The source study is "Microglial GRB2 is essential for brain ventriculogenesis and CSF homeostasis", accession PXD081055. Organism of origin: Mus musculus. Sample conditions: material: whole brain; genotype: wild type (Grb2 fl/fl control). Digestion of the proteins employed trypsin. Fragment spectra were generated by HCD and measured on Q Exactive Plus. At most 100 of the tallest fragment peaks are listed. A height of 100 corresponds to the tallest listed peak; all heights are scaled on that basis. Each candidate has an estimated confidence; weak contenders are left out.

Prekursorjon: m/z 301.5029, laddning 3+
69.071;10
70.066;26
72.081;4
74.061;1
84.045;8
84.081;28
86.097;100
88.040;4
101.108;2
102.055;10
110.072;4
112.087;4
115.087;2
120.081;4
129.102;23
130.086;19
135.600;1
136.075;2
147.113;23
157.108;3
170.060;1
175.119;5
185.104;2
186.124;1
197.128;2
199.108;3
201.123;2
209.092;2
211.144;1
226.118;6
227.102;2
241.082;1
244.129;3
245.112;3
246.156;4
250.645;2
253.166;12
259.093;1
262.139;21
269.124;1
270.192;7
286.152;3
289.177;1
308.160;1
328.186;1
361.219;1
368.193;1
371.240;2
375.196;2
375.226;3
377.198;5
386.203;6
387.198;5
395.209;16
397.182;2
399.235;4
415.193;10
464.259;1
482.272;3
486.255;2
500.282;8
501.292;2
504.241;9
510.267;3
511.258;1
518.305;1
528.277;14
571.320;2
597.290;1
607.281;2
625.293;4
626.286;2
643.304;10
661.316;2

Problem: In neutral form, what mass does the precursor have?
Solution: A neutral mass of 901.487 Da follows from (m/z − 1.00728) × 3.

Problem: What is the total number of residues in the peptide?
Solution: The peptide is 7 residues long.

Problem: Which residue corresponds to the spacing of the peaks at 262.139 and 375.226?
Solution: They sit 113.087 apart, and that matches leucine or isoleucine (L/I) (residue mass 113.084).

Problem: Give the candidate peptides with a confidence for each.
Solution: IREEIDK
ID confidence: 99%

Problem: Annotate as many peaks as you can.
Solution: 86.097 is immonium L/I, 84.081 is immonium K-NH3, 129.102 is y1-H2O, 147.113 is y1, 262.139 is y2, 130.086 is y1-NH3, 395.209 is y6(2+), 528.277 is b4, 253.166 is b2-NH3, 102.055 is immonium E, 415.193 is int(REE), 84.045 is immonium E-H2O, 500.282 is a4, 270.192 is b2, 386.203 is y6-H2O(2+), 88.040 is immonium D, 399.235 is b3, 112.087 is immonium R-NH3, 510.267 is b4-H2O, 244.129 is y2-H2O, 245.112 is y2-NH3, 375.226 is y3, 286.152 is int(RE), 371.240 is a3, 486.255 is y4-H2O, 101.108 is immonium K, 397.182 is int(REE-H2O), 74.061 is y1(2+), 135.600 is b2(2+), 259.093 is int(EE), 241.082 is int(EE-H2O)

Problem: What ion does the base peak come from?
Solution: m/z 86.097 = immonium L/I; the immonium ion of leucine or isoleucine.

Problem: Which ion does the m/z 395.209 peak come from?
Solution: The m/z 395.209 peak is y6(2+), meaning the last 6 residues (REEIDK), charge 2+.

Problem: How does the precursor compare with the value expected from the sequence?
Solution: Calculated m/z: 301.5029; error: 0.0 ppm.